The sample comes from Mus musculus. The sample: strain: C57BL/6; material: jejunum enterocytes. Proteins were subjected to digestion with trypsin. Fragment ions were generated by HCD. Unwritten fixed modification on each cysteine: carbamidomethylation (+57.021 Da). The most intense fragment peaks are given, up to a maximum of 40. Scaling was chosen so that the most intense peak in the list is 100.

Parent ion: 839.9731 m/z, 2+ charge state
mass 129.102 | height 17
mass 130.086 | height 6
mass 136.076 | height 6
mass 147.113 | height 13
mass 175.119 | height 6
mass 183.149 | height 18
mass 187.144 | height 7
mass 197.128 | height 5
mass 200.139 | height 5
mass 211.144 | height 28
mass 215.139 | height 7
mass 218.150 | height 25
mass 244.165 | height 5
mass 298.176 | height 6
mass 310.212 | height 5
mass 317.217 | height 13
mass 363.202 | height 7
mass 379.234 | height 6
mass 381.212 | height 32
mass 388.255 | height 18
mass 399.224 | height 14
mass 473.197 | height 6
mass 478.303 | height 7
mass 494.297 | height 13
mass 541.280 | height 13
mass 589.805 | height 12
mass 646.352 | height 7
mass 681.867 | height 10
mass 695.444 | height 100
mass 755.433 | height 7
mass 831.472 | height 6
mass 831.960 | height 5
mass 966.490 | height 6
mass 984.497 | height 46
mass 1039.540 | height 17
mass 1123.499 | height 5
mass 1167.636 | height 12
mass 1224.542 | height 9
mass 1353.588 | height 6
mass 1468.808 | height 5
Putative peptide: [Delta:H(2)C(2)]-IASTLKDNDPPIAVAK (85%)
Modified residues: an acetaldehyde adduct on the N-terminus | Calculated mass: 1677.9301 Da | Protein: Protein disulfide-isomerase A4 (Pdia4, P08003) | Location: 97-112 | Taxon: Mus musculus | Observed mass: 1677.932 Da | Residues the ladder does not order: I1-A2, N8-D9
Labelled peaks:
mass 129.102 | height 17 | id y1-H2O
mass 130.086 | height 6 | id y1-NH3
mass 136.076 | height 6 | id none
mass 147.113 | height 13 | id y1
mass 175.119 | height 6 | id none
mass 183.149 | height 18 | id a2
mass 187.144 | height 7 | id int. TL-CO
mass 197.128 | height 5 | id int. TL-H2O
mass 200.139 | height 5 | id y2-H2O
mass 211.144 | height 28 | id b2
mass 215.139 | height 7 | id int. TL
mass 218.150 | height 25 | id y2
mass 244.165 | height 5 | id none
mass 298.176 | height 6 | id b3
mass 310.212 | height 5 | id none
mass 317.217 | height 13 | id y3
mass 363.202 | height 7 | id none
mass 379.234 | height 6 | id int. PPIA
mass 381.212 | height 32 | id b4-H2O
mass 388.255 | height 18 | id y4
mass 399.224 | height 14 | id b4
mass 473.197 | height 6 | id int. KDND
mass 478.303 | height 7 | id int. PPIAV
mass 494.297 | height 13 | id b5-H2O
mass 541.280 | height 13 | id b10++
mass 589.805 | height 12 | id b11++
mass 646.352 | height 7 | id b12++
mass 681.867 | height 10 | id b13++
mass 695.444 | height 100 | id y7
mass 755.433 | height 7 | id b7
mass 831.472 | height 6 | id none
mass 831.960 | height 5 | id none
mass 966.490 | height 6 | id b9-H2O
mass 984.497 | height 46 | id b9
mass 1039.540 | height 17 | id y10
mass 1123.499 | height 5 | id none
mass 1167.636 | height 12 | id y11
mass 1224.542 | height 9 | id none
mass 1353.588 | height 6 | id none
mass 1468.808 | height 5 | id y14